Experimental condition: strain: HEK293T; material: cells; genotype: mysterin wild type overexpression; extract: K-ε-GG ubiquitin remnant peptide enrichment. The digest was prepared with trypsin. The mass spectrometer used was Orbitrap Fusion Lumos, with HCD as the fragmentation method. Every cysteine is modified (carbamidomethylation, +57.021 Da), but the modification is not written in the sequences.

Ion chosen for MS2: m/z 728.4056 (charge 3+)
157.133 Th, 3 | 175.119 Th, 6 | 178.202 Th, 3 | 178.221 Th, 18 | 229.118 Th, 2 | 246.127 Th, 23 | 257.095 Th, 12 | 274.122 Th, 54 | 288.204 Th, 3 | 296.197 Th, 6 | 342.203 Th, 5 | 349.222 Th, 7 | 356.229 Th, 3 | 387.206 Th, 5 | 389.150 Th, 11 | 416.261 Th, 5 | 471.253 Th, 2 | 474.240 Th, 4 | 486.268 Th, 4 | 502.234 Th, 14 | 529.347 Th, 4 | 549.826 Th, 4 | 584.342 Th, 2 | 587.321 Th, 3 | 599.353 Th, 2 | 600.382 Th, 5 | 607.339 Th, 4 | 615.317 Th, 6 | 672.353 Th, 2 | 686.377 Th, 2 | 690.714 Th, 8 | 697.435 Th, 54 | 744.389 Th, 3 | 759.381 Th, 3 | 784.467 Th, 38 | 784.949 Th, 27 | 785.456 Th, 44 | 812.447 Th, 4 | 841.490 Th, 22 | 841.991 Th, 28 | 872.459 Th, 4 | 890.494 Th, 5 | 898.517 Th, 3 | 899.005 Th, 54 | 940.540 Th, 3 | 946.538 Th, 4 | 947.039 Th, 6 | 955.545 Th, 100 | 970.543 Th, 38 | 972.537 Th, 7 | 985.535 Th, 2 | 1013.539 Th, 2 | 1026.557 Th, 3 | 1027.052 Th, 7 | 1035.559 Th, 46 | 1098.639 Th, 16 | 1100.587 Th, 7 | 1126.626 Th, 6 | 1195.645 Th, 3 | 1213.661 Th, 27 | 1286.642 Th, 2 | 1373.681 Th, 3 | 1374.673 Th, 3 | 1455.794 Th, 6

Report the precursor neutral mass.
Neutral mass = 3 × (m/z − 1.00728) = 2182.195 Da.

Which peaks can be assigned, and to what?
y1 +R 175.119; y2 +I 288.204; y3 +Q 416.261; y4 +L 529.347; y5 +A 600.382; y6 +P 697.435; y6^2+ 349.222; y7 +S 784.467; y9 +KW 1098.639; y9^2+ 549.826; y11 +K(+114.04)D 1455.794; y12^2+ +L 784.949; y13^2+ +I 841.490; y14^2+ +D 899.005; y15^2+ +L 955.545; y16^2+ +C 1035.559; y16^3+ 690.714; b2 +IC 274.122; b3 +L 387.206; b4 +D 502.234; b5 +I 615.317; b7 +LK(+114.04) 970.543; b9 +DK 1213.661; b9^2+ 607.339; y14-NH3^2+ 890.494; y15-H2O^2+ 946.538; y15-NH3^2+ 947.039; y16-H2O^2+ 1026.557; y16-NH3^2+ 1027.052; b9-H2O 1195.645; a2 246.127; a4 474.240; a5 587.321; int(LD) 229.118; int(LDI) 342.203; int(LK(+114.04)) 356.229; int(CLD) 389.150; int(LK(+114.04)D) 471.253; int(K(+114.04)DK) 486.268; int(DILK(+114.04)) 584.342; int(LK(+114.04)DK) 599.353; y12^2+ isotope 785.456; y13^2+ isotope 841.991

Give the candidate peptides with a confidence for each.
* ICLDILK(+114.04)DKWSPALQIR | 98%